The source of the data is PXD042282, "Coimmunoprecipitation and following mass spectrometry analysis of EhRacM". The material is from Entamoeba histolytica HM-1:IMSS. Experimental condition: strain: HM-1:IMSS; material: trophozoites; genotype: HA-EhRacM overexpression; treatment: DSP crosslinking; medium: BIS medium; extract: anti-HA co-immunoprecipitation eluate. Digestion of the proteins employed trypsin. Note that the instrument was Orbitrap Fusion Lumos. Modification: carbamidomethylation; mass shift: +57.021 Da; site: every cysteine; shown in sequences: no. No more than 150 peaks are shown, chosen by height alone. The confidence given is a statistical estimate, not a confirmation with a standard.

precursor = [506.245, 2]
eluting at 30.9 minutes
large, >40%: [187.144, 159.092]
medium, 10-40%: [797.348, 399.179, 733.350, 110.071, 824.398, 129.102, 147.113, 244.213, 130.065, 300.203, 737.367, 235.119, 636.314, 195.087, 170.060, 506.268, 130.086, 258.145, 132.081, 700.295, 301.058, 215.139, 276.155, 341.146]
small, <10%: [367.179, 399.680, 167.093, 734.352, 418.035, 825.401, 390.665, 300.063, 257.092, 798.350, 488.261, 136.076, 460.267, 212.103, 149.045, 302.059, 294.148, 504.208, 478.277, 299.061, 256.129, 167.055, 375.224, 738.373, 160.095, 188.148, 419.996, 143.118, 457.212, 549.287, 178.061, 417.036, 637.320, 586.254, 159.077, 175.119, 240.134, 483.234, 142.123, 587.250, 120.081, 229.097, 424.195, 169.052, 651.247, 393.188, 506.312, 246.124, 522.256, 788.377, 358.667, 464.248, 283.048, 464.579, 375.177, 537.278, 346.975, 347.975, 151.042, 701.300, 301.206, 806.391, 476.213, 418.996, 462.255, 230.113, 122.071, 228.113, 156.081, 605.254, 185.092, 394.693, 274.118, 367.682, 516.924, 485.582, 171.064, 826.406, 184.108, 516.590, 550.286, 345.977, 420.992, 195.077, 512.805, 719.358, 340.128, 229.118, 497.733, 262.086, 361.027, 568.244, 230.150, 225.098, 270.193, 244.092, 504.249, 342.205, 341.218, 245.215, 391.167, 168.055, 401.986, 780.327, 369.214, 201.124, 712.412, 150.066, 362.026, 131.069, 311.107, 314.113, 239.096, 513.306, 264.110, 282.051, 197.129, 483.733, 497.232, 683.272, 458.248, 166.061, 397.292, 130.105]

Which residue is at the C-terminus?
K = lysine.

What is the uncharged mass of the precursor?
M = (m/z − 1.00728) × 2 = 1010.475 Da.

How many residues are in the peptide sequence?
Residues: 8.

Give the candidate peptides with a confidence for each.
TIPNEYM[+15.9949]K - very likely, 95%

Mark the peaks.
y1-H2O (129.102), y1-NH3 (130.086), y1-H2O M+1 (130.105), imm. Y (136.076), y1 (147.113), a2 (187.144), a2 M+1 (188.148), b2-H2O (197.129), b2 (215.139), y2-CH4SO (230.150), y2 (294.148), internal PNE (341.146), y6-CH4SO^2+ (367.179), y6-CH4SO^2+ M+1 (367.682), y6-NH3^2+ (390.665), y6-NH3^2+ M+1 (391.167), y6^2+ (399.179), y6^2+ M+1 (399.680), y3 (457.212), p-NH3^2+ (497.733), internal PNEY (504.208), y4-CH4SO (522.256), y4-H2O (568.244), y4 (586.254), internal PNEYM[+15.9949] (651.247), y5-NH3 (683.272), y5 (700.295), y5 M+1 (701.300), y6-CH4SO (733.350), y6-CH4SO M+1 (734.352), y6-NH3 (780.327), y6 (797.348), y6 M+1 (798.350)
Probable second peptide in the scan: WSTSSSVEK (2+, m/z 505.74): b2 (274.118), y2 (276.155), y3 (375.224), y4 (462.255), y5 (549.287), y7 (737.367), y8 (824.398)